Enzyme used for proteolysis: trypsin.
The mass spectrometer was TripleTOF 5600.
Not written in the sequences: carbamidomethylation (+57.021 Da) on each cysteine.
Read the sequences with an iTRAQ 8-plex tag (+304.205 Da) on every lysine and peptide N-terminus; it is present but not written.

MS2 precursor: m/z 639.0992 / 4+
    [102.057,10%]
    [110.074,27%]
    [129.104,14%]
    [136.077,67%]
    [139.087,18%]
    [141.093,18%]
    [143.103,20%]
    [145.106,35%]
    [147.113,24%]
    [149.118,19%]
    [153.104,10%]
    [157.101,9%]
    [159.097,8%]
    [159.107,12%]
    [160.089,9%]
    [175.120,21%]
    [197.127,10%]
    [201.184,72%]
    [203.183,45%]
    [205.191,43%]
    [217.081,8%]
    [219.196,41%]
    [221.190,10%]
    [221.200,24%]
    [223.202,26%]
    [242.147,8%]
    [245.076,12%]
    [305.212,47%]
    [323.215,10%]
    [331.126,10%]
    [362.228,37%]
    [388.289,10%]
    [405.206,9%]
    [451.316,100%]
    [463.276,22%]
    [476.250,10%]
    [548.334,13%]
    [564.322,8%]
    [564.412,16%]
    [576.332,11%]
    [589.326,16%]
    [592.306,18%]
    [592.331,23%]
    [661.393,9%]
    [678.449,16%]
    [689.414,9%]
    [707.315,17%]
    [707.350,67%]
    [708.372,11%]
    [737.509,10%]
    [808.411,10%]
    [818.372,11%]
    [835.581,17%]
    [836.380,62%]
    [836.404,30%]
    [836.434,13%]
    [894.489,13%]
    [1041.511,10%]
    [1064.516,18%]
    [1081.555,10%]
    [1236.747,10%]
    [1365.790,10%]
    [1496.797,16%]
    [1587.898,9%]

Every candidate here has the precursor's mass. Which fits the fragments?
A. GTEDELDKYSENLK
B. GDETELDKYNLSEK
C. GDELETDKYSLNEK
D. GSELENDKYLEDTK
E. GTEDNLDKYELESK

Best fit: A
b and y ions matched: 10 for A, 6 for B, 4 for C, 2 for D and 5 for E.

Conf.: 0.99
Assigned peaks: [(451.316, "y1"), (564.412, "y2"), (678.449, "y3"), (362.228, "b1"), (463.276, "b2"), (592.331, "b3"), (707.350, "b4"), (836.404, "b5"), (1064.516, "b7"), (1496.797, "b8"), (1587.898, "y8-17"), (818.372, "b5-18"), (564.322, "a3"), (331.126, "SEN internal"), (136.077, "Y immonium"), (305.212, "cleaved tag")]